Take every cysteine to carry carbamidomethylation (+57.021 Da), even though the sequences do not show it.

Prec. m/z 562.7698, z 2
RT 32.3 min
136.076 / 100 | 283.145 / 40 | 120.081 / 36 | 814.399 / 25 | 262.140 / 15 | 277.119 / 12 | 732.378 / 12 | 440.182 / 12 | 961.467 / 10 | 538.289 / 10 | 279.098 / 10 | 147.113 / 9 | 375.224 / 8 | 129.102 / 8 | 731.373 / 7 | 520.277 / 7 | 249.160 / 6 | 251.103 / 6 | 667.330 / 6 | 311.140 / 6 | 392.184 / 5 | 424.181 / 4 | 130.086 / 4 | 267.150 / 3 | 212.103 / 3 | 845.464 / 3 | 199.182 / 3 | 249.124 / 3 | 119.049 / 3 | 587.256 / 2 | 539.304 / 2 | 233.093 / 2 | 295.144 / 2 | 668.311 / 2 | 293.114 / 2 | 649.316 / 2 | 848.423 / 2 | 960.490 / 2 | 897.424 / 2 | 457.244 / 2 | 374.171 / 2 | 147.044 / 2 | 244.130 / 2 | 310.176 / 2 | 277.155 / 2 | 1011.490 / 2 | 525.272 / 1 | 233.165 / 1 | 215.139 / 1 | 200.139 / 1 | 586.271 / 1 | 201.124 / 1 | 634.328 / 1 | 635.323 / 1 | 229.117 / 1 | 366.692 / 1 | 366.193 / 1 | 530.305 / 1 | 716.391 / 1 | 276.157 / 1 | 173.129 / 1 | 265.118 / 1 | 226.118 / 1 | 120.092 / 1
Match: YFFEYIDK (confidence 99%)
Chemical formula: C57H73N9O15; Share of listed intensity explained: 79%; Bond coverage: 7 of 7; Precursor neutral mass: 1123.525 Da
Peaks accounted for:
136.076	immonium Y
283.145	a(2)
120.081	immonium F
814.399	y(6)
262.140	y(2)
277.119	FE internal
440.182	FEY internal
961.467	y(7)
538.289	y(4)
147.113	y(1)
375.224	y(3)
129.102	y(1)-H2O
520.277	y(4)-H2O
249.160	YI-CO internal
667.330	y(5)
311.140	b(2)
392.184	YID internal
130.086	y(1)-NH3
267.150	FF-CO internal
249.124	FE-CO internal
587.256	b(4)
295.144	FF internal
293.114	EY internal
649.316	y(5)-H2O
244.130	y(2)-H2O
277.155	YI internal
201.124	ID-CO internal
229.117	ID internal
265.118	EY-CO internal

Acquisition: The sample: organism: Plasmodium falciparum; strain: NF54; extract: streptavidin pull-down of biotinylated proteins; method: nanoLC-MS/MS Orbitrap Exploris 480 DDA positive mode. Protein digestion was performed with trypsin. Fragmentation method: HCD.